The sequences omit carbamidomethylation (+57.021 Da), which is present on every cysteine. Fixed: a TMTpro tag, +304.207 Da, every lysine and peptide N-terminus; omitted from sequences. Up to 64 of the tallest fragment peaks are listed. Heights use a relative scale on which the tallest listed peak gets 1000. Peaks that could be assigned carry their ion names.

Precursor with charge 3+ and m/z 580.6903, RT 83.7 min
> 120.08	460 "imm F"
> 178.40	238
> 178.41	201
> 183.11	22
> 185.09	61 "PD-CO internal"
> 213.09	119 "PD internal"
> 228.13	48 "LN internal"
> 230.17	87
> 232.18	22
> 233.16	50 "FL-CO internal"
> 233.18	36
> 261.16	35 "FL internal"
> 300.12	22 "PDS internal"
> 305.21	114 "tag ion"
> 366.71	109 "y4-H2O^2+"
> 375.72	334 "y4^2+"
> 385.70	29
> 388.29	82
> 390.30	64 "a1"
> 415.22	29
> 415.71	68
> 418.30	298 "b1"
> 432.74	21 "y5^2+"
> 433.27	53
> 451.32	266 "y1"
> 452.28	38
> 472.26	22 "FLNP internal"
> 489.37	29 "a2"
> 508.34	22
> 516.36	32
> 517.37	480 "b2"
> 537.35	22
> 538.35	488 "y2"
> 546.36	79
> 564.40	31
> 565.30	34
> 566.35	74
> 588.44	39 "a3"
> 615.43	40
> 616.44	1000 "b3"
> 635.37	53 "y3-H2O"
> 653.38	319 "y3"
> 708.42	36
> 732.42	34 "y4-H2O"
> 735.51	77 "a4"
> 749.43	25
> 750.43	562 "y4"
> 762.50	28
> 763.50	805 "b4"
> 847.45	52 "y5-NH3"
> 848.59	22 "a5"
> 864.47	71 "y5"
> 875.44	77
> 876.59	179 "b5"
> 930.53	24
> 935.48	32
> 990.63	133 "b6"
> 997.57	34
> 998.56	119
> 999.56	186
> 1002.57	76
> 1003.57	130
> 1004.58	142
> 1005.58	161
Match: IVVFLNPDSK
Estimated confidence: almost certain, 99%
Lower-ranked matches: none
Modified residues: only the fixed ones
Formula: C69[13C]14H136N14[15N]4O21
Calculated monoisotopic mass: 1739.0479 Da
Bonds covered: 9 of 9
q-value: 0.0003
Protein match: Tight junction protein 1 (TJP1, Q07157)
Protein positions: 724-733
Protein's organism: Homo sapiens
Specificity: one end was not made by the enzyme
Residues the ladder does not order: none

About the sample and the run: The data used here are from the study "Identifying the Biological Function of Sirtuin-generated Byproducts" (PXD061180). Organism: Homo sapiens. HCT116 NP-40 lysates treated 30 min with 1 mM metabolite or water, heated 48-58 °C, soluble fraction pooled, SP3 trypsin/LysC digestion, TMTpro labelling, basic RP fractionation (12 fractions), nanoLC-MS/MS on Orbitrap Fusion Lumos, HCD MS2. Sample conditions: strain: HCT116; material: cell lysate; extract: soluble fraction after 48-58 °C heat gradient; multiplexed treatments: water control, O-acetyl-ADP-ribose, ADP-ribose, nicotinamide, NAD, AMP (1 mM each). Protease used: trypsin. Fragmentation was carried out by HCD, with Orbitrap Fusion Lumos as the instrument.